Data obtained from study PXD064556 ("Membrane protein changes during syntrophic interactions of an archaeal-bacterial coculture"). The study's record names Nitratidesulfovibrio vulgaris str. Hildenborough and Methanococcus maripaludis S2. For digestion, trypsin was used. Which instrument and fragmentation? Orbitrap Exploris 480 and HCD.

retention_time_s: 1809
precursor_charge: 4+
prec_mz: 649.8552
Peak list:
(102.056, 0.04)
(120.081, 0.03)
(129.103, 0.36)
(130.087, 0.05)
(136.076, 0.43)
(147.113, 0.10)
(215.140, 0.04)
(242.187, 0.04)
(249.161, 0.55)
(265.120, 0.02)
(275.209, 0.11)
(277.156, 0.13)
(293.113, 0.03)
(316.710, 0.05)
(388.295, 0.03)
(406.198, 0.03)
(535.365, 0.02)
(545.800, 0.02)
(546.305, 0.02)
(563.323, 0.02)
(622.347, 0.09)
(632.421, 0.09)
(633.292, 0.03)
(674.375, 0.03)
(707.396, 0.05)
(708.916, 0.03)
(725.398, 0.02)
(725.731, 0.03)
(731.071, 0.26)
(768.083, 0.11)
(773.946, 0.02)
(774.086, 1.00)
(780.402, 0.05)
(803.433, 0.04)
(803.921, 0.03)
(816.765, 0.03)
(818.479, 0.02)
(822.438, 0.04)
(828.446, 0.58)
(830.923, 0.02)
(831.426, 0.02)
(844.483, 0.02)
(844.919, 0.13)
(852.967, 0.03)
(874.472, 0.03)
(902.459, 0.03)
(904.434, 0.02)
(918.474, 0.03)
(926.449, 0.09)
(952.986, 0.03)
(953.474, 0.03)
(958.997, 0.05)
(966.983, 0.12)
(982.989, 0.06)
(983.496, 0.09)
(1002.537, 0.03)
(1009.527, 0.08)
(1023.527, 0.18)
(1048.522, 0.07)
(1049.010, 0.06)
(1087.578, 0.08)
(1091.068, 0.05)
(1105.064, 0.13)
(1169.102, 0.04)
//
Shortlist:
1. LYEAVFADRDRLVTEGEPFLKK: near certain
PTMs: none
Precursor error: +8.5 ppm
Protein: DSBA-like thioredoxin domain protein (DVU_0034, Q72G27)
Position in protein: 166-187
Species: Nitratidesulfovibrio vulgaris
Neutral mass: 2595.392 Da
Peaks accounted for: Imm-E at 102.056, Imm-F at 120.081, y1-H2O at 129.103, y1-NH3 at 130.087, Imm-Y at 136.076, y1 at 147.113, internal LK at 242.187, a2 at 249.161, internal YE-CO at 265.120, y2 at 275.209, b2 at 277.156, internal YE at 293.113, y5 2+ at 316.710, y3 at 388.295, b3 at 406.198, y4 at 535.365, y14 3+ at 563.323, y11-NH3 2+ at 622.347, y5 at 632.421, y17 3+ at 674.375, y18 3+ at 707.396, y12 2+ at 708.916, y19 3+ at 731.071, y20 3+ at 774.086, y7 at 818.479, y21 3+ at 828.446, y14 2+ at 844.483, b16 2+ at 918.474, b17 2+ at 982.989, b17 2+ 13C at 983.496, y17-NH3 2+ at 1002.537, b9-NH3 at 1048.522, y19-NH3 2+ at 1087.578, b19 2+ at 1105.064